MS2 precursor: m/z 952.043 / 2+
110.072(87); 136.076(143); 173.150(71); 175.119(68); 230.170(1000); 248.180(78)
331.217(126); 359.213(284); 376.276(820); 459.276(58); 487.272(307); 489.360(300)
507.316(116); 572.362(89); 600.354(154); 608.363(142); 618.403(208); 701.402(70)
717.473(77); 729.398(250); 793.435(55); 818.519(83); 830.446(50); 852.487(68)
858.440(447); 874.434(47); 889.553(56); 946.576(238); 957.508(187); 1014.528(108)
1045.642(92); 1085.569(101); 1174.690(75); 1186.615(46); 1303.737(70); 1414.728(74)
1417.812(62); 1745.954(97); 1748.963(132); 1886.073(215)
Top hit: (+229.16)-EQLEEVGATVELK(+229.16)
P(correct): 99%
Modified residues: a TMT 6/10/11-plex tag on the N-terminus and a TMT 6/10/11-plex tag on K13; Formula: C78[13C]8H145N17[15N]2O28; Explained intensity: 80%; Backbone bonds with an ion: 12 of 12; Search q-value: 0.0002; Protein match: Large ribosomal subunit protein bL12 (rplL, P66061); Position in protein: 110-122; Organism: Staphylococcus aureus; Precursor neutral mass: 1902.071 Da; Order not fixed by the main ion series: none
Peak identities:
230.170 whole tag
331.217 a1
359.213 b1
376.276 y1
459.276 a2
487.272 b2
489.360 y2
572.362 a3
600.354 b3
618.403 y3
701.402 a4
717.473 y4
729.398 b4
818.519 y5
830.446 a5
858.440 b5
889.553 y6
946.576 y7
957.508 b6
1014.528 b7
1045.642 y8
1085.569 b8
1174.690 y9
1186.615 b9
1303.737 y10
1414.728 b11

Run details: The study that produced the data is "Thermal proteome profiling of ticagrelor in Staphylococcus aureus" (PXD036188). The sample is from Staphylococcus aureus. Recorded for this sample: tmt mix: ticagrelor doses and temperatures (2D thermal proteome profiling). Protein digestion was performed with trypsin. For these measurements the instrument was Q Exactive.